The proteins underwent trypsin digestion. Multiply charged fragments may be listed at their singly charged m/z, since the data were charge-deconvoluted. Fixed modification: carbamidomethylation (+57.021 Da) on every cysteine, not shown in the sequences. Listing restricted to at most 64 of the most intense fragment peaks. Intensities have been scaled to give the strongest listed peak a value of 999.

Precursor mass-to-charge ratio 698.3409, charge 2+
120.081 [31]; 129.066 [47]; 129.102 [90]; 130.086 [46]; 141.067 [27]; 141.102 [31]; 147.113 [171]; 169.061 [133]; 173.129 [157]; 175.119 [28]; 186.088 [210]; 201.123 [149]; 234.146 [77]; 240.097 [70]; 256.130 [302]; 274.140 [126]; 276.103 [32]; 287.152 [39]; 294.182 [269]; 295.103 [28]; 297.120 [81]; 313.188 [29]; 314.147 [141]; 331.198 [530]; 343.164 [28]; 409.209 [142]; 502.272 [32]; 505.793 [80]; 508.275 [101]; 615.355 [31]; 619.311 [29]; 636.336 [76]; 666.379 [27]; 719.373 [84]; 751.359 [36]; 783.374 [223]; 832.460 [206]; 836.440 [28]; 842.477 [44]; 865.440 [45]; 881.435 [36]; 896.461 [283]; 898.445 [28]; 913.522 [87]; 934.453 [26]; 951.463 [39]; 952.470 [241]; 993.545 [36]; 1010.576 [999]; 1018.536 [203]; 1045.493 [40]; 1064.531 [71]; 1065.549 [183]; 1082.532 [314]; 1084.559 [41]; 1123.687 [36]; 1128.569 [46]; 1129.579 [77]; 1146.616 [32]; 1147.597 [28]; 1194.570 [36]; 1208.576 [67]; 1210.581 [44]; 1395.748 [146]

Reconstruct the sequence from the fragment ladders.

Precursor m/z 698.3409 at 2+ works out to 1394.667 Da neutral mass.

The y series is read from the C-terminus and starts from water plus a proton (19.018):
y1 147.113: +128.095 = K
y2 294.182: +147.069 = F
y3 409.209: +115.027 = D
y4 508.275: +99.066 = V
y5 636.336: +128.061 = Q
y6 783.374: +147.038 = M(+15.99)
y7 896.461: +113.087 = L/I
y8 1082.532: +186.071 = W
y9 1210.581: +128.049 = Q
From the last y ion up to MH+: 185.09 = possibly A + N, or G + Q (order not shown)

The b series is read from the N-terminus and starts from a proton (1.007):
b2 186.088: +185.081 = possibly A + N, or G + Q (order not shown)
b3 314.147: +128.059 = Q

That gives <185.081>QWLM[Oxidation]QVDFK; these steps do not settle the rest. I and L are not distinguished.

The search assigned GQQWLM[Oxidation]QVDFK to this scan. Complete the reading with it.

Gap 185.081 -> GQ (185.080)
Total: 1394.665 Da calculated, 1394.667 Da from the precursor.

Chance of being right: 99%
Marked peaks:
  1082.532 y8+
  896.461 y7+
  294.182 y2+
  783.374 y6+
  186.088 b2+
  832.460 y7-CH4SO+
  1018.536 y8-CH4SO+
  147.113 y1+
  409.209 y3+
  314.147 b3+
  169.061 b2-NH3+
  508.275 y4+
  129.102 y1-H2O+
  719.373 y6-CH4SO+
  297.120 b3-NH3+
  636.336 y5+
  1064.531 y8-H2O+
  130.086 y1-NH3+
  1210.581 y9+
  120.081 immonium F
  619.311 y5-NH3+
  343.164 int QVD